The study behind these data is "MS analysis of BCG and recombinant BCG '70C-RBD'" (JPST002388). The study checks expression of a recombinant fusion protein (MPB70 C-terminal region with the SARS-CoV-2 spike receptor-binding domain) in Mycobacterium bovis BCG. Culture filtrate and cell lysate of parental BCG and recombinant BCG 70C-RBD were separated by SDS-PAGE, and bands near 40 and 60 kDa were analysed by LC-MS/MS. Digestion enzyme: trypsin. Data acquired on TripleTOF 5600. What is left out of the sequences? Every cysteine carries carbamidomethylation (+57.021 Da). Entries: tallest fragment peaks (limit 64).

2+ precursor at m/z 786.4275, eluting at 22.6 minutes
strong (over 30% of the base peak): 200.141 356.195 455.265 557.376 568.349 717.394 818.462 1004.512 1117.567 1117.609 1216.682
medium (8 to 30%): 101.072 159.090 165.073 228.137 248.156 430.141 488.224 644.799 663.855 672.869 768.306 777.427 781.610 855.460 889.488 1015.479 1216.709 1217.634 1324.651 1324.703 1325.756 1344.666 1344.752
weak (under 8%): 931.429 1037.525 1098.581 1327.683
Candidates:
1. NLQVIDATCPLVTK (99%)
Elemental formula: C68H118N18O22S; Calculated mass: 1570.8389 Da; Bonds covered: 9 of 13; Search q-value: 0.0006; Neutral mass: 1570.840 Da; Stretches of unproven order: N1-L2, P10-V12, T13-K14
Ion assignments: 1004.512 (y9), 356.195 (b3), 1117.609 (y10), 1216.682 (y11), 455.265 (b4), 200.141 (a2), 818.462 (y7), 568.349 (b5), 557.376 (y5), 717.394 (y6), 228.137 (b2), 889.488 (y8), 1324.703 (b12), 855.460 (b8), 248.156 (y2), 777.427 (parent-H2O++), 101.072 (Imm-Q), 1344.752 (y12), 663.855 (y12-H2O++), 672.869 (y12++), 1015.479 (b9), 1327.683 (y12-NH3)